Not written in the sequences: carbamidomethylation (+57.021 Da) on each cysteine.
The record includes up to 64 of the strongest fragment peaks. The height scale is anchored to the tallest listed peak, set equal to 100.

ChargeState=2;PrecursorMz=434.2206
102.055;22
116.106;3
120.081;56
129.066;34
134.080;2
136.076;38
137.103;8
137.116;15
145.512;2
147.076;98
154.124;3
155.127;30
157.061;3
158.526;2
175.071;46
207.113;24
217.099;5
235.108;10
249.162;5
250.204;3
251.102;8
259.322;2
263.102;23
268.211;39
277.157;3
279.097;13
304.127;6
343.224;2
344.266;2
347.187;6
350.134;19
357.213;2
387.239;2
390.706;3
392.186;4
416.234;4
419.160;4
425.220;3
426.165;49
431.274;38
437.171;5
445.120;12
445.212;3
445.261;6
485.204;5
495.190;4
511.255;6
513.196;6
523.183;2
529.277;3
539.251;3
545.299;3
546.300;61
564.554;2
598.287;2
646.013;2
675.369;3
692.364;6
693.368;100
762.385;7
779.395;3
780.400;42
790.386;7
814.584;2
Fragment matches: y5 (693.368), a2 (147.076), y4 (546.300), imm F (120.081), internal FDY (426.165), b2 (175.071), y6 (780.400), y2 (268.211), imm Y (136.076), y3 (431.274), y1 (155.127), internal SF-28 (207.113), internal FD (263.102), internal SFD (350.134), y1-18 (137.116), internal DY (279.097), internal SF (235.108), internal DY-28 (251.102), y6-18 (762.385), y5^2 (347.187), b3-18 (304.127), internal SFDY (513.196), internal YL-28 (249.162), internal SF-18 (217.099), b4 (437.171), internal DYL (392.186), b4-18 (419.160), internal FDYL (539.251), internal YL (277.157), y6^2 (390.706), b2-18 (157.061), y2-18 (250.204), y4-17 (529.277)
Call: SSFDYLK[+8.0142]
Certainty: 99%
Runners-up: nothing close
Modified residues: a heavy SILAC label on K7 | Chemical formula: C34[13C]6H58N6[15N]2O13 | Theoretical neutral mass: 866.4265 Da | Bonds covered: 6 of 6 | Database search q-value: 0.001 | Source protein: Trifunctional NAD biosynthesis/regulator protein NadR (nadR, P27278) | Position in protein: 2-8 | Taxon: Escherichia coli

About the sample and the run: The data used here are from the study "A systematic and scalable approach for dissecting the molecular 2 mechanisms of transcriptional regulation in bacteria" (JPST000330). Taxon: Escherichia coli. Protease: trypsin. Fragmentation was carried out by HCD, with LTQ Orbitrap Elite as the instrument.